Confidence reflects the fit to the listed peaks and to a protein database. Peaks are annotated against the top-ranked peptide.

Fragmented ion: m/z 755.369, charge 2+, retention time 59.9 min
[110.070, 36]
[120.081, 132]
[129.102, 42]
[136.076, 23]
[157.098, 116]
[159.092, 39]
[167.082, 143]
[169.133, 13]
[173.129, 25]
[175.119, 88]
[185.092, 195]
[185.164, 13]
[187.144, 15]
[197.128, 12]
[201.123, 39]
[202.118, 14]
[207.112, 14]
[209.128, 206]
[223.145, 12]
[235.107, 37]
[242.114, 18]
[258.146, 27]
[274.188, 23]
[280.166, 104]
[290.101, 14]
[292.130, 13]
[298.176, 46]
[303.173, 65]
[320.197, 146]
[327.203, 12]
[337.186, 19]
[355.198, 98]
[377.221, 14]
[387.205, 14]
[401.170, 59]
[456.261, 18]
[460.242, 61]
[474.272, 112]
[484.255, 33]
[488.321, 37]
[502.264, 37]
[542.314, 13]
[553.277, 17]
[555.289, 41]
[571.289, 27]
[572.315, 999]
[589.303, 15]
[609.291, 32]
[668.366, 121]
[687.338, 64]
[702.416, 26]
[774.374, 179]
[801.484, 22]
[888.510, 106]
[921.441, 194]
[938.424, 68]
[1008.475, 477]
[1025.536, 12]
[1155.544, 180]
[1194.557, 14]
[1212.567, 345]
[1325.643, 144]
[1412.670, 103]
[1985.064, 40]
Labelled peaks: [(175.12, "y1 +R"), (274.19, "y2 +V"), (572.32, "y5 +PSN"), (687.34, "y6 +D"), (774.37, "y7 +S"), (921.44, "y8 +F"), (1008.48, "y9 +S"), (1155.54, "y10 +F"), (1212.57, "y11 +G"), (1325.64, "y12 +L"), (1412.67, "y13 +S"), (185.09, "b2 +PS"), (298.18, "b3 +L"), (355.20, "b4 +G"), (502.26, "b5 +F"), (589.30, "b6 +S"), (938.42, "b9 +FSD"), (555.29, "y5-NH3"), (1194.56, "y11-H2O"), (167.08, "b2-H2O"), (280.17, "b3-H2O"), (337.19, "b4-H2O"), (484.26, "b5-H2O"), (571.29, "b6-H2O"), (157.10, "a2"), (327.20, "a4"), (474.27, "a5"), (173.13, "SL-CO internal"), (201.12, "SL internal"), (207.11, "FS-CO internal"), (235.11, "FS internal"), (258.15, "SLG internal"), (292.13, "GFS internal"), (120.08, "imm. F")]
Rank 1: PSLGFSFSDPSNVR (high)
PTMs: none; Calculated mass: 1508.7260 Da; Bond coverage: 11 of 13; Protein's organism: Sordaria macrospora

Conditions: This sample is of Sordaria macrospora origin. Sample details: strain: R19027 (wild type); genotype: wild type; genome: PRJNA391581; material: mycelium; time: 7 days; medium: BMM liquid medium; method: trypsin digestion, pH 8. The proteins underwent trypsin digestion.